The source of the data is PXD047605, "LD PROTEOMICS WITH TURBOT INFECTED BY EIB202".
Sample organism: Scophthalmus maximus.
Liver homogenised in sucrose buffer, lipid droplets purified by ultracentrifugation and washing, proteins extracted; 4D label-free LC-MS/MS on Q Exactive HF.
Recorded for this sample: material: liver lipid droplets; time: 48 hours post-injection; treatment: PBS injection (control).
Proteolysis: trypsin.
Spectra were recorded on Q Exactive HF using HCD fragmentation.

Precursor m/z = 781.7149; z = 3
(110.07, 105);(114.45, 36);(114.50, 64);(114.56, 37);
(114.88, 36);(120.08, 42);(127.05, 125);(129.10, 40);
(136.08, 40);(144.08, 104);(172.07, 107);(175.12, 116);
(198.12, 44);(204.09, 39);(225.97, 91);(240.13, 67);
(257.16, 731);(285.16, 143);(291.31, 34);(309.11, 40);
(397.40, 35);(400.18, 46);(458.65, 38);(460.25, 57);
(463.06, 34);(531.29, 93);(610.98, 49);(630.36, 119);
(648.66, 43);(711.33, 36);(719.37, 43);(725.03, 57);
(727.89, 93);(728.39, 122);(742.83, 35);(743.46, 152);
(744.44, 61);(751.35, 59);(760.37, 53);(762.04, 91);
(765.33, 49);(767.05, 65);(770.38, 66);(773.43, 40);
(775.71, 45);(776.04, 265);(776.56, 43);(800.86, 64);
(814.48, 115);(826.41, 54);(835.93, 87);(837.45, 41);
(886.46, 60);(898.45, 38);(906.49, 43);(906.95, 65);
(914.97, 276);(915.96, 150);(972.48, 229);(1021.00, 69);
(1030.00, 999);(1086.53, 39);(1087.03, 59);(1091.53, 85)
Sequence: (cam)-NIDDGTTDRPYSHALVAGIDR
Certainty: likely, 80%
Also possible: none
Measured neutral mass: 2342.123 Da
Matched peaks: 110.07 (imm(H)), 136.08 (imm(Y)), 144.08 (a(1)), 172.07 (b(1)), 175.12 (y(1)), 257.16 (a(2)), 285.16 (b(2)), 400.18 (b(3)), 460.25 (y(4)), 531.29 (y(5)), 630.36 (y(6)), 648.66 (y(18)^3), 719.37 (y(13)-17^2), 727.89 (y(13)^2), 728.39 (y(13)^2 M+1), 765.33 (b(13)^2), 775.71 (prec-18^3), 776.04 (prec-17^3), 800.86 (b(14)^2), 814.48 (y(8)), 835.93 (y(15)^2), 886.46 (y(16)^2), 906.95 (b(16)^2), 914.97 (y(17)^2), 972.48 (y(18)^2), 1021.00 (y(19)-18^2), 1030.00 (y(19)^2), 1086.53 (y(20)^2), 1087.03 (y(20)^2 M+1)